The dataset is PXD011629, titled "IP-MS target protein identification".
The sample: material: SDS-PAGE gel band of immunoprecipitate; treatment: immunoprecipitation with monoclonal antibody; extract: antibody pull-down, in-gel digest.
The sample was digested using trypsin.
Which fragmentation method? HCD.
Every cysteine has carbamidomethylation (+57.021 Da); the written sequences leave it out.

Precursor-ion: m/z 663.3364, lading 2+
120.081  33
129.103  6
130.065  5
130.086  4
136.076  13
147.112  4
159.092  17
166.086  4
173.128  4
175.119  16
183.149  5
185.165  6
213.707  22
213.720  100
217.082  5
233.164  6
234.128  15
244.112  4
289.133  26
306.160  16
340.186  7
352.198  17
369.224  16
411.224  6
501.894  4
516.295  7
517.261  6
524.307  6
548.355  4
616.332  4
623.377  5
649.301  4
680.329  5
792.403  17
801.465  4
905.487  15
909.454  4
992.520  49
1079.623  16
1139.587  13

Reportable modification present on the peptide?
The answer is no.

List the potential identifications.
WFSLEFFPPR, 99%

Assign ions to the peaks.
120.081 imm. F | 159.092 imm. W | 175.119 y1 | 306.160 a2 | 352.198 y3-NH3 | 369.224 y3 | 516.295 y4 | 792.403 y6 | 905.487 y7 | 992.520 y8 | 1139.587 y9

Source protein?
Methylenetetrahydrofolate reductase (NADPH) (MTHFR, P42898, Homo sapiens), residues 59 to 68 (other genes whose proteins hold it: 1).

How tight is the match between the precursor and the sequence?
Since the calculated m/z is 663.3375, the error works out to -1.7 ppm.